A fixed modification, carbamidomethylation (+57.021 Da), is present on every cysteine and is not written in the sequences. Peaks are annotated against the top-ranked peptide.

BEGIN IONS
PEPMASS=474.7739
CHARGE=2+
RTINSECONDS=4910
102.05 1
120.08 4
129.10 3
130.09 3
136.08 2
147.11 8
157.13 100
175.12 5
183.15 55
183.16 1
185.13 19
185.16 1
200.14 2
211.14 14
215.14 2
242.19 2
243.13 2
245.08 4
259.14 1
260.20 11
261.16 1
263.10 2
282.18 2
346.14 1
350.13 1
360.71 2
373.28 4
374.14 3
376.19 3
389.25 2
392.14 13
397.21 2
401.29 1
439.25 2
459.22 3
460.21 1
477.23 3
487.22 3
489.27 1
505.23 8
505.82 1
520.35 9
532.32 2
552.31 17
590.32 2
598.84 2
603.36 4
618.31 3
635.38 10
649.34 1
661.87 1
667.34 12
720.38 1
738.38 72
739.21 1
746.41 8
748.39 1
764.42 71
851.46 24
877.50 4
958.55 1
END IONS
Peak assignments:
y1 +K: 147.11
y2 +L: 260.20
y3 +L: 373.28
y4 +F: 520.35
y5 +D: 635.38
y6 +E: 764.42
y7 +I: 877.50
y7++: 439.25
b2 +AI: 185.13
y1-H2O: 129.10
y1-NH3: 130.09
y2-H2O: 242.19
y6-H2O: 746.41
a2: 157.13
IE-CO internal: 215.14
IE internal: 243.13
ED internal: 245.08
FL internal: 261.16
DF internal: 263.10
EDF-H2O internal: 374.14
DFL internal: 376.19
EDF internal: 392.14
DFLL internal: 489.27
IEDF internal: 505.23
imm(E): 102.05
imm(F): 120.08
Call: AIEDFLLK
P(correct): 0.99
PTMs: none
Formula: C45H73N9O13
Monoisotopic mass: 947.5328 Da
Share of listed intensity explained: 55%
Cleavages seen: 7 of 7
Neutral mass: 947.533 Da
Residues the ladder does not order: none

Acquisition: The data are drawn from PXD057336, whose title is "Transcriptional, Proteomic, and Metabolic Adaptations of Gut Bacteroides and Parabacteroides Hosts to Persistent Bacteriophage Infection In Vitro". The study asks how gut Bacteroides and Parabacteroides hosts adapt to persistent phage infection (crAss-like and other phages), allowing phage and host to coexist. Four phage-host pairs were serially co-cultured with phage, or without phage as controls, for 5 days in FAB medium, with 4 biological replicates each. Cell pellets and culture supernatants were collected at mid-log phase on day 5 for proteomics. Proteins were cut into peptides with trypsin. Fragmentation: HCD; instrument: Orbitrap Exploris 480.